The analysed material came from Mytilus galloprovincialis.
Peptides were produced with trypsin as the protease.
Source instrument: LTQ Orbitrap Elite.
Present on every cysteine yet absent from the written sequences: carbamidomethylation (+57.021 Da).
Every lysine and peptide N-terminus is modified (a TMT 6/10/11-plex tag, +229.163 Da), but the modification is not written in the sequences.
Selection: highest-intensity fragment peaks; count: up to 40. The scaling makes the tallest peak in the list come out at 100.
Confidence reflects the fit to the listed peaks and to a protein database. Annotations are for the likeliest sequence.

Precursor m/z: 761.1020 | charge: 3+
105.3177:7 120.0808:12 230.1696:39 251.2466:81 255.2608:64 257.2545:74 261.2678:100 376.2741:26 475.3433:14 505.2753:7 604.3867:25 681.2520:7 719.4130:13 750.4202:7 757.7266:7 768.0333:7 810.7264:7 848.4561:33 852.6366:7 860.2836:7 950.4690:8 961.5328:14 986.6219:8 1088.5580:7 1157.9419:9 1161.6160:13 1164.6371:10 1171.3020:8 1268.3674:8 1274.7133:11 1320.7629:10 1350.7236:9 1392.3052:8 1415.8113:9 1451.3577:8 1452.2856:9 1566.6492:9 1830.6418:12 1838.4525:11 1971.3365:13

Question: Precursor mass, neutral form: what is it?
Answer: M = (m/z − 1.00728) × 3 = 2280.284 Da.

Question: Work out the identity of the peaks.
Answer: 230.1696 is cleaved tag, 376.2741 is y1, 475.3433 is y2, 604.3867 is y3, 719.4130 is y4, 848.4561 is y5, 961.5328 is y6, 1161.6160 is y8, 1274.7133 is y9, 1320.7629 is b8, 1415.8113 is b9-18

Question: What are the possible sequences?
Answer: GYKEALEAIEDEVK
Confidence in the match: firm

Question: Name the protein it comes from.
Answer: PWWP domain-containing protein (MGAL_10B084722, A0A8B6FRZ9), residues 79 to 92.